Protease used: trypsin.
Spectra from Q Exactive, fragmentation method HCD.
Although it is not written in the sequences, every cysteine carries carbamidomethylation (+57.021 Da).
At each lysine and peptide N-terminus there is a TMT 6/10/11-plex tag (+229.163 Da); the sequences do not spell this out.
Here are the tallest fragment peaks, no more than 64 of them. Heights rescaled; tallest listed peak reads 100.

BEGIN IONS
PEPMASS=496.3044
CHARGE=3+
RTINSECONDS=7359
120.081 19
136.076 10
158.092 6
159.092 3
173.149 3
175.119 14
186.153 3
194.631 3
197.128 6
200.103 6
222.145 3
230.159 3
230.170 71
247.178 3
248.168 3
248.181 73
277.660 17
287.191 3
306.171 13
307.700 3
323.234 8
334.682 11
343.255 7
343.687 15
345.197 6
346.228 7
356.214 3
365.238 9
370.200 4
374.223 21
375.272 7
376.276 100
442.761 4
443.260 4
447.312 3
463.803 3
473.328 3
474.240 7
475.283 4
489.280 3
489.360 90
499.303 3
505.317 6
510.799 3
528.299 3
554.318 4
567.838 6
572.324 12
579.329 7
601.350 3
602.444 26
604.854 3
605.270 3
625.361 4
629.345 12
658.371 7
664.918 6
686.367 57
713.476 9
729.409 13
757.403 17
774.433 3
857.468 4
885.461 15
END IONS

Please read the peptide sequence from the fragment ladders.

Precursor: m/z 496.3044; charge: 3+; neutral mass: 1485.891 Da.

Reading from the C-terminal end, the y series starts at water plus a proton (19.018):
y1 376.276: +357.258 = K(+229.16)
y2 489.360: +113.084 = L/I
y3 602.444: +113.084 = L/I
Delta mass, final y ion to intact peptide (MH+): 884.45 = a stretch that the mass alone does not identify

b-ion series, N-terminus onward, starting at 1.007 (a proton):
b1 287.191: +286.184 = G with the terminal +229.16
b2 374.223: +87.032 = S
b4 572.324: +198.101 = possibly P + T (order not shown)
b5 629.345: +57.021 = G
b6 686.367: +57.022 = G
b7 757.403: +71.036 = A
b8 885.461: +128.058 = Q
Spacing between the final b ion and MH+ minus water: 583.43 = a stretch that the mass alone does not identify

Result: GS[198.101 Da]GGAQLLK, incomplete where a mass is shown. Each L may be isoleucine.

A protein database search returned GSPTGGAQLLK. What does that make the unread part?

198.101: PT, 198.100 by calculation
Its calculated mass is 1485.892 Da, and the precursor gives 1485.891.

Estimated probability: 0.99
Fragment ions: 200.103 [internal AQ] | 230.170 [intact tag] | 287.191 [b1] | 346.228 [a2] | 356.214 [b2-18] | 374.223 [b2] | 376.276 [y1] | 489.360 [y2] | 554.318 [b4-18] | 572.324 [b4] | 601.350 [a5] | 602.444 [y3] | 629.345 [b5] | 658.371 [a6] | 686.367 [b6] | 713.476 [y4-17] | 729.409 [a7] | 757.403 [b7] | 857.468 [a8] | 885.461 [b8]